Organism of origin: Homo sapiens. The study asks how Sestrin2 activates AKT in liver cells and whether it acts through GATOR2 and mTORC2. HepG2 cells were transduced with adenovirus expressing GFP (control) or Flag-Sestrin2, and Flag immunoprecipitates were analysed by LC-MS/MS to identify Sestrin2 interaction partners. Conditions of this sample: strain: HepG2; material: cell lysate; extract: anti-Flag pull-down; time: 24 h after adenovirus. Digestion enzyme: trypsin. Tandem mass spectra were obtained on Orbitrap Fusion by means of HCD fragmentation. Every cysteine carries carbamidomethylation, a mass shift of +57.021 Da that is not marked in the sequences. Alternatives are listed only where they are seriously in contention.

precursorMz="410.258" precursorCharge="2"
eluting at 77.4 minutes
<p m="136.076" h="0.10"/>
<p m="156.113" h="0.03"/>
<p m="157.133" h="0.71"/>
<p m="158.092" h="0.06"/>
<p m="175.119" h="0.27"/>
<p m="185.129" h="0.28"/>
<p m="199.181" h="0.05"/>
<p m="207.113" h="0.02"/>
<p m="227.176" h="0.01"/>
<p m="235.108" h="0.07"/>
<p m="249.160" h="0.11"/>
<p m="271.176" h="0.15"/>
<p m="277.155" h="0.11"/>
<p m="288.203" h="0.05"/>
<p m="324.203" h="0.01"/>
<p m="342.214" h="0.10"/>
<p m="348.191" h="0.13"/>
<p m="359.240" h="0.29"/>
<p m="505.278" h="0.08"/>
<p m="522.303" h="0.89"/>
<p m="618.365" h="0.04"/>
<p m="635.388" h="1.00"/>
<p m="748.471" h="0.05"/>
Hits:
1. AIYLAIR: very strong
PTMs: none; Molecular formula: C39H66N10O9; Calculated monoisotopic mass: 818.5014 Da; Backbone bonds with an ion: 6 of 6; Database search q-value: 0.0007; Species: Homo sapiens; Measured neutral mass: 818.501 Da; Residues the ladder does not order: none
Matched peaks:
imm. Y: 136.076
a2: 157.133
y1-NH3: 158.092
y1: 175.119
b2: 185.129
internal IY-CO: 249.160
y2-NH3: 271.176
internal IY: 277.155
y2: 288.203
y3-NH3: 342.214
b3: 348.191
y3: 359.240
y5-NH3: 618.365
y5: 635.388
y6: 748.471